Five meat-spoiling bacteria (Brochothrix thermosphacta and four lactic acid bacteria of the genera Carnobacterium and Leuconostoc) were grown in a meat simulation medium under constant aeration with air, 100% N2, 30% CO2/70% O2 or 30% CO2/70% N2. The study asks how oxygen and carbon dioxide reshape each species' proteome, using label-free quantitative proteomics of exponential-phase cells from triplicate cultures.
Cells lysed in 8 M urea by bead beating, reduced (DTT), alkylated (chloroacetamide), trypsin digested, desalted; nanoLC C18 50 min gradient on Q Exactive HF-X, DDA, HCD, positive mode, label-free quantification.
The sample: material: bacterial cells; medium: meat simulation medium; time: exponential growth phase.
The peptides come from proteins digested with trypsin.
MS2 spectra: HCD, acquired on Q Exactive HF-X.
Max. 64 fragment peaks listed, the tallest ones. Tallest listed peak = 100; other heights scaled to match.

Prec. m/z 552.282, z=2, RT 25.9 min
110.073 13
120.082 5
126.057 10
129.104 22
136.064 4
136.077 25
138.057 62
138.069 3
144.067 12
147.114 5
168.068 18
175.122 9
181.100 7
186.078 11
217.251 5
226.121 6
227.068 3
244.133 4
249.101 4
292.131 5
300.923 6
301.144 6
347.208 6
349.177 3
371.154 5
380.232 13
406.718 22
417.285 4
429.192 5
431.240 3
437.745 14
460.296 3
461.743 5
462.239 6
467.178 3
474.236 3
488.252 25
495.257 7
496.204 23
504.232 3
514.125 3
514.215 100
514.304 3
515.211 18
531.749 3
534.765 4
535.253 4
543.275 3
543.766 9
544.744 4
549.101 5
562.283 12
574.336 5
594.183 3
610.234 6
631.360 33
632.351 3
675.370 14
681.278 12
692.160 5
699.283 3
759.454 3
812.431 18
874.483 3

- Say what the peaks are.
  y1 at 175.122, y3 at 431.240, y4 at 562.283, y5 at 675.370, y6 at 812.431, y6(2+) at 406.718, b2 at 292.131, b3 at 429.192, y7-17(2+) at 462.239, parent-18(2+) at 543.275, parent-17(2+) at 543.766, imm(H) at 110.073, imm(Y) at 136.077

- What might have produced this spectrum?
  YQHLMQQR, probability 0.98

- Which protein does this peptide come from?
  Nucleoside triphosphate/diphosphate phosphatase (KII88_01125, A0AB35FWZ2, Leuconostoc gelidum), residues 177 to 184; the same sequence is also encoded elsewhere (other genes: 1).

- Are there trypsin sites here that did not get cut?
  No, none.

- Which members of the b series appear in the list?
  b2 and b3.